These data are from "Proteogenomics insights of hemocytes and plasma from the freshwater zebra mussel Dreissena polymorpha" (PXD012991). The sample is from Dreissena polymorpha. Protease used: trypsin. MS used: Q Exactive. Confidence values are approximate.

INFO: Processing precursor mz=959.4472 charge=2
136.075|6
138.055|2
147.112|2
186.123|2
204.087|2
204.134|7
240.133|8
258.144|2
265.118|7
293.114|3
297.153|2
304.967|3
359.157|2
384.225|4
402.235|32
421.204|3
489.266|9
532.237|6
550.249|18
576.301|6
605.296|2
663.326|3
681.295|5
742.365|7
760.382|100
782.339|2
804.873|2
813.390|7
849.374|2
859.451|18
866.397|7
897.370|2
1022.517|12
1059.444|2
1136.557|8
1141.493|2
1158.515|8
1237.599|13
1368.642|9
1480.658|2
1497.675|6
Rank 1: YEKEMTNYVPSSSPTGK (almost certain)
PTMs: none
Chemical formula: C83H128N20O30S
Precursor error: -1.4 ppm
Cleavages seen: 14 of 16
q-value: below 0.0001
Source protein: HMG box domain-containing protein (DPMN_112028, A0A9D4QPJ6)
Position in protein: 70-86
Neutral mass: 1916.880 Da
Residues the ladder does not order: Y1-E2, P14-T15
Fragment ions: 136.075 Imm-Y | 147.112 y1 | 186.123 y2-18 | 204.134 y2 | 240.133 internal-EK-18 | 258.144 internal-EK | 265.118 a2 | 293.114 b2 | 359.157 internal-PSSS | 384.225 y4-18 | 402.235 y4 | 421.204 b3 | 489.266 y5 | 532.237 b4-18 | 550.249 b4 | 576.301 y6 | 663.326 y7 | 681.295 b5 | 742.365 y8-18 | 760.382 y8 | 782.339 b6 | 804.873 y15-17^2 | 813.390 y15^2 | 849.374 b15-17^2 | 859.451 y9 | 1022.517 y10 | 1059.444 b8 | 1136.557 y11 | 1141.493 b9-17 | 1158.515 b9 | 1237.599 y12 | 1368.642 y13 | 1480.658 y14-17 | 1497.675 y14